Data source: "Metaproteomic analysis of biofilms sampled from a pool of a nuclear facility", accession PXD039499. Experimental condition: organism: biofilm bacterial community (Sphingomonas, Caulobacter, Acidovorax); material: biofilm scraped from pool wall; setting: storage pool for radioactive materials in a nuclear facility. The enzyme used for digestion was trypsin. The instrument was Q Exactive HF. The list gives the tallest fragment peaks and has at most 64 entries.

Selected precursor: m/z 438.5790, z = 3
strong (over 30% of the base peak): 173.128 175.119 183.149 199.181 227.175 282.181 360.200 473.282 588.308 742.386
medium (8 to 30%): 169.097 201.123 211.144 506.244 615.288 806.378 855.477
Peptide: LIAPIAM(+15.99)DIGQR
Match confidence: 99%
Competing matches: nothing close
Modified residues: oxidation on M7; Error: -1.6 ppm; Backbone bonds with an ion: 6 of 11; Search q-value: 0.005
Ion assignments:
169.10  AP internal
175.12  y1
183.15  PI-CO internal
199.18  a2
211.14  PI internal
227.18  b2
282.18  IAP internal
360.20  y3
473.28  y4
588.31  y5
742.39  y7-CH4SO
806.38  y7